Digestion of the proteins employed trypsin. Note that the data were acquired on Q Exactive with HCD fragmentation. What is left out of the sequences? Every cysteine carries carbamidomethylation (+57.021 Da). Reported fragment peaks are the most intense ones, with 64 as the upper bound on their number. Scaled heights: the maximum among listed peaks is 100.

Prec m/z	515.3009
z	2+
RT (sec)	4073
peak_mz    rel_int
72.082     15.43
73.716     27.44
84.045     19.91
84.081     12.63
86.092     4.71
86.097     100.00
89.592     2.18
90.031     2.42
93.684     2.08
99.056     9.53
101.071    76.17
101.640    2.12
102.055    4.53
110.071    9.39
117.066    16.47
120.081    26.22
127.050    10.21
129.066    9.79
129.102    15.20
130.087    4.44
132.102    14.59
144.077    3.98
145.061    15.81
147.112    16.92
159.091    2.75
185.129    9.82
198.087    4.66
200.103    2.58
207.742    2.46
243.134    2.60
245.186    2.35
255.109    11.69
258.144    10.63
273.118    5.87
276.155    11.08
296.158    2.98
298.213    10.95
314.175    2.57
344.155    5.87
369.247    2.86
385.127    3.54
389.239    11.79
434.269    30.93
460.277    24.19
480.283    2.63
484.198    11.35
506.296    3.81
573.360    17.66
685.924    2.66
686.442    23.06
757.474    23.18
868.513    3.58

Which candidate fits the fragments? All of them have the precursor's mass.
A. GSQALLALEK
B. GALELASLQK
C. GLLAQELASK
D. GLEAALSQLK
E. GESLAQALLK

A

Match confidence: 99%
Matched peaks: 84.045 imm E-H2O, 84.081 imm K-NH3, 86.097 imm L/I, 101.071 imm Q, 102.055 imm E, 117.066 a2, 127.050 b2-H2O, 129.102 y1-H2O, 130.087 y1-NH3, 145.061 b2, 147.112 y1, 185.129 internal AL, 200.103 internal QA, 243.134 internal LE, 255.109 b3-H2O, 258.144 y2-H2O, 273.118 b3, 276.155 y2, 298.213 internal ALL, 344.155 b4, 369.247 internal ALLA, 389.239 y3, 434.269 y8-H2O^2+, 460.277 y4, 506.296 p-H2O^2+, 573.360 y5, 686.442 y6, 757.474 y7, 868.513 y8-NH3